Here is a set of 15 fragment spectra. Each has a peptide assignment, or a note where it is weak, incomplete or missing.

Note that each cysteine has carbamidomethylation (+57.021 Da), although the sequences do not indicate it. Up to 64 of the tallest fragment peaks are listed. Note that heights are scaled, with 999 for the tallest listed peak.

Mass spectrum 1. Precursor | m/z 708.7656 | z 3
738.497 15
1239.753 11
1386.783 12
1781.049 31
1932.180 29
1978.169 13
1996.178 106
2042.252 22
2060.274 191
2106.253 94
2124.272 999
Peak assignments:
738.497,y6
1239.753,b10
1386.783,b11
1781.049,y14
1932.180,y16-CH4SO
1978.169,b16
1996.178,y16
2124.272,parent
Rank 1: KSKPERKEKKM(ox)PKPRLK
Posterior probability: 0.90
Also possible: nothing close
Precursor error: +1.2 ppm
Cleavages seen: 5 of 16

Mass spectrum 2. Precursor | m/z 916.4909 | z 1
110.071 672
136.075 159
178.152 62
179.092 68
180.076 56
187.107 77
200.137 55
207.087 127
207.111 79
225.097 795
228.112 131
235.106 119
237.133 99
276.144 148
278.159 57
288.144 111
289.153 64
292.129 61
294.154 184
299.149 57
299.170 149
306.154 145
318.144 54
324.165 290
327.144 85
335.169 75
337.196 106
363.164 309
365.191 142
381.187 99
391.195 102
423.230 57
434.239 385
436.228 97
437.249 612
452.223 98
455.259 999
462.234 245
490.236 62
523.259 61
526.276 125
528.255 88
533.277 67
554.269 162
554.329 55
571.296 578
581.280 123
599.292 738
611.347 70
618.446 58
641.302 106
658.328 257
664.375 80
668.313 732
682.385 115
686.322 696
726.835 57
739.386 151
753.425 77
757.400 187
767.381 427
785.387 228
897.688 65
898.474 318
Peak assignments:
110.071,imm H
136.075,imm Y
187.107,internal-SV
207.087,internal-HS-H2O
207.111,a2
225.097,internal-HS
235.106,b2
237.133,internal-VH
294.154,internal-GVH
299.170,internal-AAGV
306.154,internal-VHS-H2O
324.165,internal-VHS
335.169,a4
363.164,b4
365.191,internal-AGVH
381.187,internal-GVHS
423.230,internal-VHSV
434.239,a5
437.249,y4-H2O
455.259,y4
462.234,b5
554.329,y5
571.296,a6
581.280,b6-H2O
599.292,b6
611.347,y6
658.328,a7
664.375,y7-H2O
668.313,b7-H2O
682.385,y7
686.322,b7
753.425,y8
757.400,a8
767.381,b8-H2O
785.387,b8
898.474,parent-H2O
Rank 1: YAAGVHSVL
Posterior probability: 0.99
Also possible: nothing close
Precursor error: +2.4 ppm
Cleavages seen: 8 of 8

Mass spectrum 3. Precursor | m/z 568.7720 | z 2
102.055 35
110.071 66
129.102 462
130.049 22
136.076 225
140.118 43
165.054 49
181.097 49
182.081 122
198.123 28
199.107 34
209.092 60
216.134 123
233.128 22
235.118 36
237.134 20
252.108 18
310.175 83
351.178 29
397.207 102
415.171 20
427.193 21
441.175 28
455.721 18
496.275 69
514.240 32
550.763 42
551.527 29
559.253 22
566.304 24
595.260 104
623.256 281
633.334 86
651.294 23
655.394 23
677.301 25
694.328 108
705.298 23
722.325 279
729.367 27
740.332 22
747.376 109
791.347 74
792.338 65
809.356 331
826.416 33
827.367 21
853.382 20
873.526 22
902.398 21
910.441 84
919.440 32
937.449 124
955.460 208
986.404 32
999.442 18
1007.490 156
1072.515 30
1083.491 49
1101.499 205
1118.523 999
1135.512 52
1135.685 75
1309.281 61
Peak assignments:
102.055,a1
110.071,imm H
136.076,imm Y
182.081,y1
198.123,internal-SK-H2O
199.107,a2
209.092,b2-H2O
216.134,internal-SK
237.134,internal-HV
252.108,internal-NH
310.175,y2
351.178,internal-NHV
397.207,y3
415.171,internal-YNH
455.721,y7²⁺
496.275,y4
514.240,internal-YNHV
623.256,b5-H2O
633.334,y5
722.325,b6-H2O
729.367,y6-H2O
740.332,b6
747.376,y6
809.356,b7-H2O
827.367,b7
910.441,y7
937.449,b8-H2O
955.460,b8
1007.490,y8
Rank 1: EPYNHVSKY
Posterior probability: 0.99
Also possible: nothing close
Precursor error: -0.3 ppm
Cleavages seen: 8 of 8

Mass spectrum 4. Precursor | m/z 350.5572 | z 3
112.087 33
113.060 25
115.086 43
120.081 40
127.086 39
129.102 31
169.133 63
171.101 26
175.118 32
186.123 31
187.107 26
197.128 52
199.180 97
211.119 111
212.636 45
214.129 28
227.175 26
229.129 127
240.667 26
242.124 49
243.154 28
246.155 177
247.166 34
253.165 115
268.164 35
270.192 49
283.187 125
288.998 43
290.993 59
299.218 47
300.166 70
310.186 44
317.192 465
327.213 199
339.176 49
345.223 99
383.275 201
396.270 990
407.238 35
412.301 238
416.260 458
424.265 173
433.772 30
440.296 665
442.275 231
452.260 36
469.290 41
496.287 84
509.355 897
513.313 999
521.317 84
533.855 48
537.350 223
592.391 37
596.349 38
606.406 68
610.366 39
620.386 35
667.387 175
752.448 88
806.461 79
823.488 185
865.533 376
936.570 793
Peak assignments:
112.087,imm R-NH3
169.133,internal-PV-CO
197.128,internal-PV
199.180,a2
214.129,internal-RG
227.175,b2
229.129,y2-NH3
246.155,y2
268.164,internal-PVA
270.192,internal-LR
300.166,y3-NH3
317.192,y3
327.213,internal-LRG
383.275,b3
412.301,a4
416.260,y4
424.265,internal-LRGP
440.296,b4
496.287,y5-NH3
509.355,a5
513.313,y5
521.317,internal-PPVAR
537.350,b5
610.366,y6
667.387,y7
806.461,y8-NH3
823.488,y8
936.570,y9
Rank 1: LLRGPPVARA
Posterior probability: 0.99
Also possible: nothing close
Precursor error: -0.7 ppm
Cleavages seen: 8 of 9

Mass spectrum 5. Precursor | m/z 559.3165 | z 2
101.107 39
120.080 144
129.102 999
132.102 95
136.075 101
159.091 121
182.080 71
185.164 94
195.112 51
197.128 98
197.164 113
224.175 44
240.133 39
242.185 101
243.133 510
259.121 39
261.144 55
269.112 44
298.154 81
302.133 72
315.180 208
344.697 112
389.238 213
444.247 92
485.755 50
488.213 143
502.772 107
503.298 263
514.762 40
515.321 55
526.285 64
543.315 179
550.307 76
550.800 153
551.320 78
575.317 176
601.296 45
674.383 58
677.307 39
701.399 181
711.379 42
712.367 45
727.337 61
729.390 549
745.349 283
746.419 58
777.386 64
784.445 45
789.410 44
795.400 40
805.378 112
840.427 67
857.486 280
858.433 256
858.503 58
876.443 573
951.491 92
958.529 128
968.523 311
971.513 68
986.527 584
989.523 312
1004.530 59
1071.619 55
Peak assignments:
101.107,a1
132.102,y1
159.091,imm W
224.175,b2-H2O
242.185,b2
243.133,y2-H2O
261.144,y2
302.133,internal-SDV
315.180,internal-WK
389.238,y3
444.247,b4
488.213,internal-SDVW
515.321,a5
526.285,b5-NH3
543.315,b5
550.307,parent-H2O²⁺
550.800,parent-NH3²⁺
575.317,y4
674.383,y5
701.399,a6
711.379,b6-H2O
712.367,b6-NH3
729.390,b6
789.410,y6
857.486,b7
858.433,y7-H2O
876.443,y7
958.529,a8
968.523,b8-H2O
971.513,y8-H2O
986.527,b8
989.523,y8
Rank 1: KLSDVWKEL
Posterior probability: 0.99
Also possible: nothing close
Precursor error: +0.5 ppm
Cleavages seen: 8 of 8

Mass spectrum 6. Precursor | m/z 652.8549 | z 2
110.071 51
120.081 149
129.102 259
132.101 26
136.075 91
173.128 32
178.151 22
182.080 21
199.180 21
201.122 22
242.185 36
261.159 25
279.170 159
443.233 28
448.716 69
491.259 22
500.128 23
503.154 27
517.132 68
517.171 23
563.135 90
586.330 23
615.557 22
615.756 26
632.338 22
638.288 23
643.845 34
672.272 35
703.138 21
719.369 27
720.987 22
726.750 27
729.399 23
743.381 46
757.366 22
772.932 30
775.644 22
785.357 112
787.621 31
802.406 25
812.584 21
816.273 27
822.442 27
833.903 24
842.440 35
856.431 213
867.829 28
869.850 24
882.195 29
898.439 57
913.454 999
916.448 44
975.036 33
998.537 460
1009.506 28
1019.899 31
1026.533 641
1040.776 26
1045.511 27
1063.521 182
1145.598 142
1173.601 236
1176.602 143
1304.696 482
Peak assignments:
110.071,imm H
120.081,imm F
132.101,y1
242.185,b2
261.159,y2-H2O
279.170,y2
448.716,b8-NH3²⁺
586.330,y5
632.338,b5
643.845,parent-H2O²⁺
719.369,b6
802.406,y7
856.431,b7
898.439,y8-H2O
913.454,b8
916.448,y8
998.537,a9
1009.506,b9-NH3
1026.533,b9
1045.511,y9-H2O
1063.521,y9
1173.601,b10
1176.602,y10
1304.696,parent
Rank 1: KLFNESHGIFL
Posterior probability: 0.99
Also possible: nothing close
Precursor error: +2.1 ppm
Cleavages seen: 10 of 10

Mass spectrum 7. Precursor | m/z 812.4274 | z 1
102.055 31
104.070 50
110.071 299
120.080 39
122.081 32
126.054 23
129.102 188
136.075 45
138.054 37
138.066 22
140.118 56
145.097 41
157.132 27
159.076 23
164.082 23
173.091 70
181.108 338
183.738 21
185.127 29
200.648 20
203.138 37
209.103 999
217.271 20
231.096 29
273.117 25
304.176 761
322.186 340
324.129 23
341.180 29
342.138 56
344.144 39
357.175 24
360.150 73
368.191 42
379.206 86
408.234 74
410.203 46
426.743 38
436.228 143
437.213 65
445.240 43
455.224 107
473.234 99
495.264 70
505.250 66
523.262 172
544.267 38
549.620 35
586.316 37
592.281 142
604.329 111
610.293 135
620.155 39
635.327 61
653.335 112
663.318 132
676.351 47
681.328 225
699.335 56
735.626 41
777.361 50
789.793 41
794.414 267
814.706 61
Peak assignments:
110.071,imm H
159.076,internal-SA
181.108,a2
185.127,y2-H2O
203.138,y2
209.103,b2
322.186,b3
379.206,b4
408.234,a5
436.228,b5
473.234,y6-H2O
495.264,a6
505.250,b6-H2O
523.262,b6
586.316,y7-H2O
592.281,b7-H2O
604.329,y7
610.293,b7
653.335,a8
663.318,b8-H2O
681.328,b8
794.414,parent-H2O
Rank 1: HALGGSSAL
Posterior probability: 0.99
Also possible: nothing close
Precursor error: +1.6 ppm
Cleavages seen: 7 of 8

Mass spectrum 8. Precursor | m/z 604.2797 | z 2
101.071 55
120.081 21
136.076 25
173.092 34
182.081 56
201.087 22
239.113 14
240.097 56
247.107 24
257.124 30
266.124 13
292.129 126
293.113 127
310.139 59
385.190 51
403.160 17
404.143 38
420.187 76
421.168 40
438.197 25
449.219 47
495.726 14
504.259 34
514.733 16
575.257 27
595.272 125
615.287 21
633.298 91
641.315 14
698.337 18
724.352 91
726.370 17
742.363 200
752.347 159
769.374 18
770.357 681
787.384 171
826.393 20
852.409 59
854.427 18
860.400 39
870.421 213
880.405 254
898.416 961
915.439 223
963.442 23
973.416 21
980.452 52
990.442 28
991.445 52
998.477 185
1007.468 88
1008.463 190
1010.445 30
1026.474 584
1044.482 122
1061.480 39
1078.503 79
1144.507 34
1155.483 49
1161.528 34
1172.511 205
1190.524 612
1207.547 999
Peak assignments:
101.071,imm Q
120.081,imm F
136.076,imm Y
173.092,a2
182.081,y1
201.087,b2
257.124,internal-QQ
266.124,internal-HQ
292.129,y2-H2O
293.113,y2-NH3
310.139,y2
420.187,y3-H2O
421.168,y3-NH3
438.197,y3
495.726,y7-NH3²⁺
504.259,b4
575.257,y4
595.272,parent-H2O²⁺
615.287,b5-H2O
633.298,b5
742.363,a6
752.347,b6-H2O
770.357,b6
860.400,y6
870.421,a7
880.405,b7-H2O
898.416,b7
990.442,y7-NH3
998.477,a8
1007.468,y7
1008.463,b8-H2O
1026.474,b8
1061.480,y8-NH3
1078.503,y8
1207.547,parent
Rank 1: EAFREHQQY
Posterior probability: 0.99
Also possible: nothing close
Precursor error: +2.5 ppm
Cleavages seen: 8 of 8

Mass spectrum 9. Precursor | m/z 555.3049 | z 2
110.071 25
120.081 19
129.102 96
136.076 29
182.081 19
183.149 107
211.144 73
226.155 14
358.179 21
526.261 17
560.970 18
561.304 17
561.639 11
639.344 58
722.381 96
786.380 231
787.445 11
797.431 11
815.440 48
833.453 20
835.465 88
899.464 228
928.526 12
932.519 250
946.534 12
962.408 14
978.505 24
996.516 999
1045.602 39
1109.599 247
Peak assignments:
136.076,imm Y
182.081,y1
183.149,a2
211.144,b2
358.179,internal-PIM(ox)
526.261,y4
639.344,y5
722.381,y6-CH4SO
786.380,y6
835.465,y7-CH4SO
899.464,y7
928.526,b8
932.519,y8-CH4SO
978.505,y8-H2O
996.516,y8
1109.599,parent
Rank 1: IPIM(ox)LRSTY
Posterior probability: 0.99
Also possible: nothing close
Precursor error: +0.2 ppm
Cleavages seen: 6 of 8

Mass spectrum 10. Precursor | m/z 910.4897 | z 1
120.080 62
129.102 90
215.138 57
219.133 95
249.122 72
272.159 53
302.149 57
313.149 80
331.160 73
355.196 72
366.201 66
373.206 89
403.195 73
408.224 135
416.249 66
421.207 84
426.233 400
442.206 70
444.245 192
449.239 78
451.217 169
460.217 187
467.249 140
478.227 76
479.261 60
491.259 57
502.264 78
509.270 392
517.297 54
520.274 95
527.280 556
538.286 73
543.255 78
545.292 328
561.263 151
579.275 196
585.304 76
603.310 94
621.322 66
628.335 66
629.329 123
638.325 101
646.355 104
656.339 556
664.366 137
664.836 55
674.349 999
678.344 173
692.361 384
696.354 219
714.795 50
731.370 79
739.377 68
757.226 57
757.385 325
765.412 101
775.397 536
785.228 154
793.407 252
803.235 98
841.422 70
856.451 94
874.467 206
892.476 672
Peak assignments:
120.080,imm F
215.138,b2
219.133,y2
249.122,internal-TF
272.159,b3
331.160,internal-GTAT
355.196,b4-H2O
366.201,y3
373.206,b4
416.249,a5
421.207,internal-TATF
426.233,b5-H2O
444.245,b5
449.239,y4-H2O
467.249,y4
517.297,a6
520.274,y5-H2O
527.280,b6-H2O
538.286,y5
545.292,b6
621.322,y6-H2O
664.366,a7
674.349,b7-H2O
678.344,y7-H2O
692.361,b7
696.354,y7
765.412,a8
775.397,b8-H2O
793.407,b8
892.476,parent-H2O
Rank 1: TLGTATFTV
Posterior probability: 0.99
Also possible: nothing close
Precursor error: +1.8 ppm
Cleavages seen: 7 of 8

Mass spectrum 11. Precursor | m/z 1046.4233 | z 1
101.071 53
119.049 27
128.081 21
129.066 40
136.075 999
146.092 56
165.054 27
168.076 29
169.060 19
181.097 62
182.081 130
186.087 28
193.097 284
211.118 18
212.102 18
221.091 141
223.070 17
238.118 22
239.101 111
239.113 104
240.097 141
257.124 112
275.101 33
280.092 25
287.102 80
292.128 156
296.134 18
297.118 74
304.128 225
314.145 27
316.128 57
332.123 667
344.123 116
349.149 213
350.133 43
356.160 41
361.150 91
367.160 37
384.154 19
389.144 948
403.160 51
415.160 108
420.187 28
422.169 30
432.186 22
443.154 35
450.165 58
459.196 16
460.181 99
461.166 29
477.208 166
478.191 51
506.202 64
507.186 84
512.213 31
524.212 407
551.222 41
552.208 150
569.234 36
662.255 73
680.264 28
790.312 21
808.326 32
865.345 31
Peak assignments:
101.071,imm Q
136.075,imm Y
169.060,b2
182.081,y1
186.087,internal-QG
221.091,y2-H2O
239.101,y2
257.124,internal-QQ
292.128,internal-YQ
304.128,a3
314.145,internal-QQG
332.123,b3
349.149,y3-H2O
361.150,a4
367.160,y3
384.154,internal-YGY
389.144,b4
420.187,internal-YQQ
477.208,y4-H2O
478.191,y4-NH3
512.213,internal-YGYQ
524.212,a5
552.208,b5
662.255,b6-H2O
680.264,b6
790.312,b7-H2O
808.326,b7
865.345,b8
Rank 1: (pyro)-QGYGYQQGY
Posterior probability: 0.99
Also possible: nothing close
Precursor error: +1.8 ppm
Cleavages seen: 7 of 8

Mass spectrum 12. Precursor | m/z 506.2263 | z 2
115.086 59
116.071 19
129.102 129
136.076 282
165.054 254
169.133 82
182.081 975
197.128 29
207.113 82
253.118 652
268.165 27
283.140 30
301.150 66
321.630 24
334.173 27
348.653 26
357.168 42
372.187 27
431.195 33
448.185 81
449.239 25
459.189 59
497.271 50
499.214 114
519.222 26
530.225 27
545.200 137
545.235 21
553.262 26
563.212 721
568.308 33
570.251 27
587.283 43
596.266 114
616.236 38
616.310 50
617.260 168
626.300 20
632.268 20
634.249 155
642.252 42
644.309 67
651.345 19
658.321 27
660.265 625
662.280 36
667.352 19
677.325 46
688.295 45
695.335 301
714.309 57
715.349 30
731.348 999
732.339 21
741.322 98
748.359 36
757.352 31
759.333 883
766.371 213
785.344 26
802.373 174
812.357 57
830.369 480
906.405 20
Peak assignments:
136.076,imm Y
169.133,internal-PV-CO
182.081,y1
197.128,internal-PV
253.118,y2
268.165,internal-PVA
283.140,b3-H2O
301.150,b3
321.630,b6-H2O²⁺
334.173,y3-H2O
448.185,b4
449.239,y4
459.189,internal-M(ox)DPV
499.214,b5-CH4SO
545.200,b5-H2O
563.212,b5
596.266,b6-CH4SO
632.268,a6
642.252,b6-H2O
660.265,b6
695.335,b7-CH4SO
741.322,b7-H2O
759.333,b7
766.371,b8-CH4SO
802.373,a8
812.357,b8-H2O
830.369,b8
Rank 1: DGKM(ox)DPVAY
Posterior probability: 0.99
Also possible: nothing close
Precursor error: +0.1 ppm
Cleavages seen: 6 of 8

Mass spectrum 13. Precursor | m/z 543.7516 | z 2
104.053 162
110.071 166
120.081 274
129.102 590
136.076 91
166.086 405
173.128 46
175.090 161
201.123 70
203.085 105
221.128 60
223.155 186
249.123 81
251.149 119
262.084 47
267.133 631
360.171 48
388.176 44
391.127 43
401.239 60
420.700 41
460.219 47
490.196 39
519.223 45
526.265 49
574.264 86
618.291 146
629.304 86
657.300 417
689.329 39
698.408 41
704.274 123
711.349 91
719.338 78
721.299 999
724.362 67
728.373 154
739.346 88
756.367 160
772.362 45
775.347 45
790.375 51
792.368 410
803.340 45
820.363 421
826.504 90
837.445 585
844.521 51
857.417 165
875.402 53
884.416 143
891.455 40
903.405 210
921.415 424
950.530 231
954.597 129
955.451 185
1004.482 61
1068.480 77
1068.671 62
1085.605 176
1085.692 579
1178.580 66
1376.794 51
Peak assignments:
104.053,imm M
120.081,imm F
166.086,y1
173.128,internal-VT-CO
175.090,a2
201.123,internal-VT
203.085,b2
249.123,y2-H2O
262.084,internal-NM(ox)
267.133,y2
391.127,internal-ENM(ox)
460.219,b4
490.196,internal-ENM(ox)V
519.223,internal-KENM(ox)
574.264,b5
657.300,b6-CH4SO
704.274,b6-NH3
721.299,b6
756.367,b7-CH4SO
792.368,a7
803.340,b7-NH3
820.363,b7
857.417,b8-CH4SO
884.416,y7
891.455,y8-CH4SO
903.405,b8-H2O
921.415,b8
955.451,y8
Rank 1: MAKENM(ox)VTF
Posterior probability: 0.99
Also possible: nothing close
Precursor error: +0.1 ppm
Cleavages seen: 7 of 8

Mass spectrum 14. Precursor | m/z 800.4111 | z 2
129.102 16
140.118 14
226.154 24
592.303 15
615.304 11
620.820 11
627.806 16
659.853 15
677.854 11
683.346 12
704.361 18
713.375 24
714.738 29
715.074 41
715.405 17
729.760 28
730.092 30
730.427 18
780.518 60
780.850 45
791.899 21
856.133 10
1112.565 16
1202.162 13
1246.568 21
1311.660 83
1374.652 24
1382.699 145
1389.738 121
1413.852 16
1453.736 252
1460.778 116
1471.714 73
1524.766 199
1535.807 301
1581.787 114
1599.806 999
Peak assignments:
226.154,b2
592.303,b10²⁺
620.820,b11²⁺
683.346,b6-NH3
791.899,parent-NH3²⁺
1112.565,b9
1246.568,y13
1311.660,b12
1374.652,y14
1382.699,b13
1389.738,b14-CH4SO
1453.736,b14
1460.778,b15-CH4SO
1471.714,y15
1524.766,b15
1599.806,parent
Rank 1: KPKTNMKHM(ox)AGAAAAG
Posterior probability: 0.65
Also possible: KPKTNM(ox)KHMAGAAAAG (confidence 0.35)

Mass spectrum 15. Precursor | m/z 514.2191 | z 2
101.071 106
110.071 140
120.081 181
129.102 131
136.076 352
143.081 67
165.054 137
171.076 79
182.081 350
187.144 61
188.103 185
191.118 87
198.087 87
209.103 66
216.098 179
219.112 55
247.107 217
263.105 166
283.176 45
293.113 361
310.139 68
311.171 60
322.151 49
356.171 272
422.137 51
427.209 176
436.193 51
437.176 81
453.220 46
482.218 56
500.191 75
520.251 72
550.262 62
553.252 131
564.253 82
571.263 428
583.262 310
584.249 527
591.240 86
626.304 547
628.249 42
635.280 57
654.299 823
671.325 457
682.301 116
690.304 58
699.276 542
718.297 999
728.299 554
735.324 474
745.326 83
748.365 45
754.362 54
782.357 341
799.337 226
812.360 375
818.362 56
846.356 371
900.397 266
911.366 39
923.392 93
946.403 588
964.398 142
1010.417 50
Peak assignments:
101.071,imm Q
110.071,imm H
120.081,imm F
136.076,imm Y
182.081,y1
191.118,a2
198.087,internal-ASG-H2O
216.098,internal-ASG
219.112,b2
293.113,y2-NH3
310.139,y2
356.171,b3
427.209,b4
482.218,parent-CH4SO²⁺
553.252,b6-H2O
571.263,b6
654.299,b7-CH4SO
690.304,a7
718.297,b7
745.326,y7-CH4SO
782.357,b8-CH4SO
818.362,a8
846.356,b8
Rank 1: FAHASGM(ox)QY
Posterior probability: 0.99
Also possible: nothing close
Precursor error: +0.7 ppm
Cleavages seen: 6 of 8

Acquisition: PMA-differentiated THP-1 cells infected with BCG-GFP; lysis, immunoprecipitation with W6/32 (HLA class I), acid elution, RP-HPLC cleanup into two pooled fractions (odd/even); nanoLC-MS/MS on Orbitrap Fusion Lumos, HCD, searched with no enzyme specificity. The analysis was done without digesting the sample with a protease. Measured on Orbitrap Fusion Lumos.